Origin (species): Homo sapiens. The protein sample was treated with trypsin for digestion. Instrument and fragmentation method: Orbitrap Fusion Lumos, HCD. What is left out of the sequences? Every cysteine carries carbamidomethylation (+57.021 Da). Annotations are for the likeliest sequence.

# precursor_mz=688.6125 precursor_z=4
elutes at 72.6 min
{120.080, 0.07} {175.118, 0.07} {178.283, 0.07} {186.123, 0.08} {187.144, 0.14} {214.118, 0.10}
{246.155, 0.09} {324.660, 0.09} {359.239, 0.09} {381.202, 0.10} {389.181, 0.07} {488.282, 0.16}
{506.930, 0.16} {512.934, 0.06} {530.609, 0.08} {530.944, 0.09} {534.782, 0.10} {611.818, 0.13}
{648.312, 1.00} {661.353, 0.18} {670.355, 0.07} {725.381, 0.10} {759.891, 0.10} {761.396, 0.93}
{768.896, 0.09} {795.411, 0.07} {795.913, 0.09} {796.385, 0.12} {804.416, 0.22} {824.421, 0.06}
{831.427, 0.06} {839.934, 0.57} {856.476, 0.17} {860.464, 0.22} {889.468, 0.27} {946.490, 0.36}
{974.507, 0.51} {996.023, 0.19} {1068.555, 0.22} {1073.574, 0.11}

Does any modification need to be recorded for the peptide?
Nope.

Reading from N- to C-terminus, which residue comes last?
R = arginine.

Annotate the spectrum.
y1 175.12; y2 246.16; y3 359.24; y4 488.28; y5 648.31; y5++ 324.66; y6 761.40; y6++ 381.20; y7 860.46; y8 974.51; y9 1073.57; b7 856.48; b9 1068.56; b9++ 534.78; b11++ 611.82; b12++ 661.35; b13++ 725.38; b14++ 768.90; b14+++ 512.93; b15++ 804.42; b16++ 839.93; b17++ 889.47; b18++ 946.49; b19++ 996.02; b14-H2O++ 759.89; b15-H2O++ 795.41; b16-NH3++ 831.43; internal VN-CO 186.12; internal VN 214.12; b15-H2O++ iso1 795.91

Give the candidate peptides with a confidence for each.
1. LKEKLEDPDPGVQSAAVNVICELAR (confidence 0.99)

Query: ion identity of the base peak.
That's y5 at m/z 648.312, in other words the last 5 residues (CELAR), charge 1+.

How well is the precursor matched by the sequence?
We calculate m/z 688.6141, so the error is -2.3 ppm.

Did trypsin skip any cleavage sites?
2, namely after K2 and K4.